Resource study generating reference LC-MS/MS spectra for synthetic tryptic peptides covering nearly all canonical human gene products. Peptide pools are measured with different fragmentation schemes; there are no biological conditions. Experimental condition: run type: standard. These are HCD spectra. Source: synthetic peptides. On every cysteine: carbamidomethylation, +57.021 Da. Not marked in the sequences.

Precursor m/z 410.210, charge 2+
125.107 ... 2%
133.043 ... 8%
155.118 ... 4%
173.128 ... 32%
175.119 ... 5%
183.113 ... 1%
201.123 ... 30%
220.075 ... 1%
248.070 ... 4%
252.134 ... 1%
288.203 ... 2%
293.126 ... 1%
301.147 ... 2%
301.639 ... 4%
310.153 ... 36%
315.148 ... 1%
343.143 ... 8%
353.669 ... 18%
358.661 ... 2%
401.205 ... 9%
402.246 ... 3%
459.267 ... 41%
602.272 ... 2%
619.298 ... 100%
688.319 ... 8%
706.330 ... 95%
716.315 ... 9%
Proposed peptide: LSCGNIR
Estimated confidence: 0.99
Other candidates: none
PTMs: only the fixed ones; Elemental formula: C32H58N12O11S; Share of listed intensity explained: 95%; Bonds covered: 6 of 6; Neutral mass: 818.405 Da; Order not fixed by the main ion series: none
Matched peaks: 133.043 -> C(cam) immonium | 173.128 -> a2 | 175.119 -> y1 | 183.113 -> b2-H2O | 201.123 -> b2 | 220.075 -> internal SC-CO | 248.070 -> internal SC | 288.203 -> y2 | 301.639 -> y5-NH3(2+) | 310.153 -> y5(2+) | 343.143 -> b3-H2O | 353.669 -> y6(2+) | 401.205 -> p-H2O(2+) | 402.246 -> y3 | 459.267 -> y4 | 602.272 -> y5-NH3 | 619.298 -> y5 | 688.319 -> y6-H2O | 706.330 -> y6